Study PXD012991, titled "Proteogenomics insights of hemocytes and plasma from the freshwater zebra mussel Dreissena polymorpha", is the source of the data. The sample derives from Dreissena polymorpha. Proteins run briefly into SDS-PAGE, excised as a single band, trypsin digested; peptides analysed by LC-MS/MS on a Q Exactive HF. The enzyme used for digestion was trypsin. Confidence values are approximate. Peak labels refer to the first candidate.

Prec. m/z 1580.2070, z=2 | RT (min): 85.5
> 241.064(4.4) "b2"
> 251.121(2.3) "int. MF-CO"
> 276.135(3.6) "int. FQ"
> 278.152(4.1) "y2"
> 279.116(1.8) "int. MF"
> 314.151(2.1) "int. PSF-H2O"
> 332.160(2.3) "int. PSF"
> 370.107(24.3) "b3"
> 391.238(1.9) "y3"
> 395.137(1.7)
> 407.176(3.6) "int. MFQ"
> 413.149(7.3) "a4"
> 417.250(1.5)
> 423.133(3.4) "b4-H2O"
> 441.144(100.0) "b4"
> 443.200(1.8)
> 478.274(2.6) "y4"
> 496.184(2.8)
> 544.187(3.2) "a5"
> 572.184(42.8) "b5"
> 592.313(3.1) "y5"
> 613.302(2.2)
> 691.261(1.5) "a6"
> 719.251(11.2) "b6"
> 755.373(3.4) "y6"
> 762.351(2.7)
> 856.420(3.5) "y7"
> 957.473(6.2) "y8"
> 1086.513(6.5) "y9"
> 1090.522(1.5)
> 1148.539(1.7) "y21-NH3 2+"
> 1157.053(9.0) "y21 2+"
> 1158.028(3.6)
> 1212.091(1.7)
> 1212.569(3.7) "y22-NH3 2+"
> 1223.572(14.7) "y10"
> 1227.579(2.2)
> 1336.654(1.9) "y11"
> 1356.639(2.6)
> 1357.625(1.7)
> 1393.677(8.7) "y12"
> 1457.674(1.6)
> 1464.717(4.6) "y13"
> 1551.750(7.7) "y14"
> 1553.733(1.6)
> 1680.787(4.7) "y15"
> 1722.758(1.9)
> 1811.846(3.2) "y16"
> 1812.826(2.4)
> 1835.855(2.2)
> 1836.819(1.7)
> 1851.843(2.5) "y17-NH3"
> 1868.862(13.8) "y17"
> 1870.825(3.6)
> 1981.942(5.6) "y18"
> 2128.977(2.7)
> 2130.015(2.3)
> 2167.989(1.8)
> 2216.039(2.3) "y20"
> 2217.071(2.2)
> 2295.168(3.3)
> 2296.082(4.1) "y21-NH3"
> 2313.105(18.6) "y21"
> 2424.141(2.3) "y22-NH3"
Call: C[Pyro-carbamidomethyl]PEAMFQPSFLGMESAGIHETTYNSIMK (confidence 75%)
Measured neutral mass: 3158.399 Da